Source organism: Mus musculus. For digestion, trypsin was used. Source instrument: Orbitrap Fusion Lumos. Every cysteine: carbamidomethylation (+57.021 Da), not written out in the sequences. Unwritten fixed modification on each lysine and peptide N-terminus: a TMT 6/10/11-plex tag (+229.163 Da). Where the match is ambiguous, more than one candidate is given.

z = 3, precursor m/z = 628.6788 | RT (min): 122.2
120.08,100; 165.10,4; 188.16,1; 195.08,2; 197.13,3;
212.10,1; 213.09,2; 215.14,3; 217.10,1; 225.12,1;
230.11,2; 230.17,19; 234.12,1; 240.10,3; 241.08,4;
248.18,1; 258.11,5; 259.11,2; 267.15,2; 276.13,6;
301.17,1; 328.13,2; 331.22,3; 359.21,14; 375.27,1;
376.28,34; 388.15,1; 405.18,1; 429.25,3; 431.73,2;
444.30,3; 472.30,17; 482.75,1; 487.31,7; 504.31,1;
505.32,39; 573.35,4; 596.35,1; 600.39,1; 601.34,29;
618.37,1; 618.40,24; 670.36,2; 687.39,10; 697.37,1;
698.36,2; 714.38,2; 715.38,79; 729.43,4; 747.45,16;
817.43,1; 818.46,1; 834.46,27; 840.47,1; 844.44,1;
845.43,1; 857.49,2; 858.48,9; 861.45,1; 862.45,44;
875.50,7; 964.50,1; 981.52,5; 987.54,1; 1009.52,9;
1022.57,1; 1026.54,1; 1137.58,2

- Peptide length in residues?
  11 residues.

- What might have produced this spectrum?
    ELENFFQELEK, 99%

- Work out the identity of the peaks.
  y1 = 376.28, y2 = 505.32, y3 = 618.40, y4 = 747.45, y5 = 875.50, y6 = 1022.57, b1 = 359.21, b2 = 472.30, b3 = 601.34, b4 = 715.38, b5 = 862.45, b6 = 1009.52, b7 = 1137.58, y2-H2O = 487.31, y3-H2O = 600.39, y4-H2O = 729.43, y5-H2O = 857.49, y5-NH3 = 858.48, y5-H2O^2 = 429.25, b4-H2O = 697.37, b4-NH3 = 698.36, b5-H2O = 844.44, b5-NH3 = 845.43, a1 = 331.22, a2 = 444.30, a3 = 573.35, a4 = 687.39, a5 = 834.46, a6 = 981.52, int. QE-CO = 230.11, int. QE-H2O = 240.10, int. QE = 258.11, int. FQ = 276.13, int. FQE = 405.18, immonium F = 120.08, cleaved tag = 230.17